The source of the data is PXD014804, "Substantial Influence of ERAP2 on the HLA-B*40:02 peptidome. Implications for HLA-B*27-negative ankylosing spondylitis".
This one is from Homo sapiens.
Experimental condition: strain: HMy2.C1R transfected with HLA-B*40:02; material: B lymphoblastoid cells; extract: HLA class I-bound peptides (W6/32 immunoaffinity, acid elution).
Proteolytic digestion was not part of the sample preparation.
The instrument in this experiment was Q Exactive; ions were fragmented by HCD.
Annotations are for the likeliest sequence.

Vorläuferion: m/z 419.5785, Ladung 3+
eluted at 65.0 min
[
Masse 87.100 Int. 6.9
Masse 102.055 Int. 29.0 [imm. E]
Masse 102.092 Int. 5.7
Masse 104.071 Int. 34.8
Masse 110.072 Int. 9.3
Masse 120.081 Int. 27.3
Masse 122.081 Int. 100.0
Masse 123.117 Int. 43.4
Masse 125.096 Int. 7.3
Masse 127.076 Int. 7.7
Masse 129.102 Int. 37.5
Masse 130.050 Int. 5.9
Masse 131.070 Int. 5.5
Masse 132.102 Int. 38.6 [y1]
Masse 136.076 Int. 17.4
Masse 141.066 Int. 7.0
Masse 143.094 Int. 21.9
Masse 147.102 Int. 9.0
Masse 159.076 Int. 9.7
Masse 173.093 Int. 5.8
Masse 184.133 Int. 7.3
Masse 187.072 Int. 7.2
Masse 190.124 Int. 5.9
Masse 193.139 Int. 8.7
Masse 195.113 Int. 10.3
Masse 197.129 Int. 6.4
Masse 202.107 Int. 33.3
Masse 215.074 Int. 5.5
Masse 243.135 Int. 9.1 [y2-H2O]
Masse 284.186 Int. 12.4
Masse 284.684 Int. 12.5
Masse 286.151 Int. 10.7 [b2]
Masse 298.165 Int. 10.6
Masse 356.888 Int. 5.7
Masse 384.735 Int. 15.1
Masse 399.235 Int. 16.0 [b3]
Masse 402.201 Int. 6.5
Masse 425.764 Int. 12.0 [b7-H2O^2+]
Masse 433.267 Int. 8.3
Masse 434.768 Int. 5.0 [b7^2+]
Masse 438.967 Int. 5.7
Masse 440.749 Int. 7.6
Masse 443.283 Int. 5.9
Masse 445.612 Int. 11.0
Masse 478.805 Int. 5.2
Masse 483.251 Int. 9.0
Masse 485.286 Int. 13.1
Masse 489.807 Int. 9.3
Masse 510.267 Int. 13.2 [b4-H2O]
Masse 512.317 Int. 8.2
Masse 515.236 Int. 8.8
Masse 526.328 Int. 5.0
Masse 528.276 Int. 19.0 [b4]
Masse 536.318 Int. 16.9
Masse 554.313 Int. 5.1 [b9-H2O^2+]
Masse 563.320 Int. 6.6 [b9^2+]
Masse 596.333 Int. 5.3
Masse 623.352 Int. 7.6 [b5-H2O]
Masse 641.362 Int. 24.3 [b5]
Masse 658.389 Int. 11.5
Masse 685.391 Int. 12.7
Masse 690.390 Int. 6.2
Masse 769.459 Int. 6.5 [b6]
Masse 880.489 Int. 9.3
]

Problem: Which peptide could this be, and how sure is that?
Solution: RELELKVQEL
Reliability: 99%

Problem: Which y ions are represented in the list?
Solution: y1.

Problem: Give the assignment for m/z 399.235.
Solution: m/z 399.235 is b3: the first 3 residues (REL), charge 1+.

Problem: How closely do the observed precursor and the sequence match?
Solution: Theoretical m/z 419.5785; mass error +0.1 ppm.

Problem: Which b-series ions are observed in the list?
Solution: b2, b3, b4, b5, b6, b7 and b9.